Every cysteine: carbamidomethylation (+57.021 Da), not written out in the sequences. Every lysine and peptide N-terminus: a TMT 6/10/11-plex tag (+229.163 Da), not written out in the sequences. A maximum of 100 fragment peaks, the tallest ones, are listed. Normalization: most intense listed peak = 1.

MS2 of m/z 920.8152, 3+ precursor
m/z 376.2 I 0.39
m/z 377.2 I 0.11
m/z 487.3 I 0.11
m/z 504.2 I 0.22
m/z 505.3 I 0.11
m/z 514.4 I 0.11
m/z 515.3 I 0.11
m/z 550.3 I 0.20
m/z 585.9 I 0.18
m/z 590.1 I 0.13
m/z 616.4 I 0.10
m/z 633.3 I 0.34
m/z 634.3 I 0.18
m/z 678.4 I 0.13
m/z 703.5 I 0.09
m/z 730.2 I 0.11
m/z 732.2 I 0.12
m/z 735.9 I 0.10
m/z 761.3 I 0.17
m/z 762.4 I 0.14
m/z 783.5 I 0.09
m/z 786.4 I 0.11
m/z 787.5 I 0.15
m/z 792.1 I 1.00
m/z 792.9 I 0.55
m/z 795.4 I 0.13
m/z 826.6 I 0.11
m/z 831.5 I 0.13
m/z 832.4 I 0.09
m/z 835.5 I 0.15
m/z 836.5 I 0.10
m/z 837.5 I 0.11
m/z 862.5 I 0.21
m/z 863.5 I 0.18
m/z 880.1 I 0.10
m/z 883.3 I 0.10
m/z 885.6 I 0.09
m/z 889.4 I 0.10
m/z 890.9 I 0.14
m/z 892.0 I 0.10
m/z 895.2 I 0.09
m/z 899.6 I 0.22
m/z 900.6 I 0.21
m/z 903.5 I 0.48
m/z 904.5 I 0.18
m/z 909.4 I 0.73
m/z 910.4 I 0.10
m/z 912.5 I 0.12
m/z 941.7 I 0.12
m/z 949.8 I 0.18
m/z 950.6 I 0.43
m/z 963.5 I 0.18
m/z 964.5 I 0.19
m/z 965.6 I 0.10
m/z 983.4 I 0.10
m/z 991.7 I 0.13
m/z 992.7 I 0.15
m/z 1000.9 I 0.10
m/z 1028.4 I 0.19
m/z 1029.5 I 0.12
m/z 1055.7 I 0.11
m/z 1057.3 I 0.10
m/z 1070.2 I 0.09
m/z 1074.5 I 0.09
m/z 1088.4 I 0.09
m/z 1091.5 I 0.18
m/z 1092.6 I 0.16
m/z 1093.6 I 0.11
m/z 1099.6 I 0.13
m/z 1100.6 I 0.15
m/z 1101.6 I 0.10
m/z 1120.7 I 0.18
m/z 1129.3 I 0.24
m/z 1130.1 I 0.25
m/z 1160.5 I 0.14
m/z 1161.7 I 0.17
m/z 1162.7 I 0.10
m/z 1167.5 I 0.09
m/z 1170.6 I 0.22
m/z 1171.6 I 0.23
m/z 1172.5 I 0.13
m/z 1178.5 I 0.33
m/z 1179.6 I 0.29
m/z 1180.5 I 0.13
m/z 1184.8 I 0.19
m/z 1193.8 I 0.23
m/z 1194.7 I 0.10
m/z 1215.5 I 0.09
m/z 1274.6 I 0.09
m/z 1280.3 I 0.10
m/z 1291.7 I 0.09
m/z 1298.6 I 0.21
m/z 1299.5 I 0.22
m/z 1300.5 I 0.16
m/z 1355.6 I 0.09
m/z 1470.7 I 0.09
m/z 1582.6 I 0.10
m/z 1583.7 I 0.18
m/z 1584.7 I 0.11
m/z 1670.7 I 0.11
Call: ALENELEAAQGNLSQTTQEQK (confident, 99%)
Elemental formula: C110[13C]8H196N30[15N]2O43; Theoretical neutral mass: 2759.4343 Da; Precursor error: -3.8 ppm; Bond coverage: 15 of 20; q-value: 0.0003; Source protein: Cingulin-like protein 1 (CGNL1, Q0VF96); Measured neutral mass: 2759.424 Da
Matched peaks: 376.2 (y1+), 504.2 (y2+), 633.3 (y3+), 761.3 (y4+), 862.5 (y5+), 963.5 (y6+), 1091.5 (y7+), 1178.5 (y8+), 1291.7 (y9+), 703.5 (y10++), 831.5 (y13++), 786.4 (b5+), 1028.4 (b7+), 1099.6 (b8+), 1170.6 (b9+), 1298.6 (b10+), 1355.6 (b11+), 678.4 (b11++), 792.1 (b13++), 835.5 (b14++), 1074.5 (y7-NH3+), 1274.6 (y9-NH3+), 515.3 (a3+), 899.6 (b15++ or b6+), 377.2 (y1+ 13C), 634.3 (y3+ 13C), 1029.5 (b7+ 13C), 1179.6 (y8+ 13C)

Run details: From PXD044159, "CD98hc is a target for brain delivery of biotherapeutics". Organism: Homo sapiens. Brain capillaries lysed in DDM buffer, sonicated, reduced/alkylated, TCA-precipitated, LysC/trypsin digested, TMT 10-plex labelled, pooled, high-pH reversed-phase fractionated into 8 fractions; LC-MS2/MS3 on Orbitrap Fusion. The peptides come from proteins digested with trypsin. Measured on Orbitrap Fusion (CID). Fragment tolerance: 0.5 m/z.